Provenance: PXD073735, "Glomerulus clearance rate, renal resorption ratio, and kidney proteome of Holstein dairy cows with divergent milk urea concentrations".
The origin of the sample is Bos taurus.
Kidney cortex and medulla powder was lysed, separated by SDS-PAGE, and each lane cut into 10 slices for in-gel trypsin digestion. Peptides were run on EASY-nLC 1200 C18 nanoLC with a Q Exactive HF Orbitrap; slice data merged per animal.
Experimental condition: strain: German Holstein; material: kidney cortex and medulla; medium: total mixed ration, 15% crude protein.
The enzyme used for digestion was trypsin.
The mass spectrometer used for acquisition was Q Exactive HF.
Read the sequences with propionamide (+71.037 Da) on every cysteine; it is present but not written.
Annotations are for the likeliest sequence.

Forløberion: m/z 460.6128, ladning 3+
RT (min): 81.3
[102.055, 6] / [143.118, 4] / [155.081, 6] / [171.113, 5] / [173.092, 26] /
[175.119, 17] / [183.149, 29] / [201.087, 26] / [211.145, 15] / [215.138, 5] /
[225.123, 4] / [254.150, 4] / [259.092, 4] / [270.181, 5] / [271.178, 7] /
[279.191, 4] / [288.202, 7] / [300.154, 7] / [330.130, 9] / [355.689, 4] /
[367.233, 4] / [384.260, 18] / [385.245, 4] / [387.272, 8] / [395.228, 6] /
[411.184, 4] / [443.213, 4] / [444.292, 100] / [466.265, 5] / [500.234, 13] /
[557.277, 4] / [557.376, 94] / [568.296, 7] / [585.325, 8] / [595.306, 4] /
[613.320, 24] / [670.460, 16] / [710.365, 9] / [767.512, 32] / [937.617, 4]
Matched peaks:
mz,ion
175.119,y1+
288.202,y2+
387.272,y3+
444.292,y4+
557.376,y5+
279.191,y5++
670.460,y6+
767.512,y7+
384.260,y7++
937.617,y9+
201.087,b2+
330.130,b3+
443.213,b4+
500.234,b5+
613.320,b6+
710.365,b7+
271.178,y2-NH3+
595.306,b6-H2O+
173.092,a2+
585.325,a6+
143.118,int LG-CO
171.113,int LG
183.149,int LP-CO
211.145,int LP
259.092,int EE
270.181,int LGV
300.154,int ELG
102.055,imm E
Likeliest peptide: AEELGLPILGVLR (0.99)
PTMs: none; Molecular formula: C63H110N16O18; Calculated monoisotopic mass: 1378.8184 Da; Explained intensity: 90%; Backbone bonds with an ion: 11 of 12; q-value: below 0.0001; Source protein: Acetyl-CoA acyltransferase 1 (ACAA1, Q3ZC41)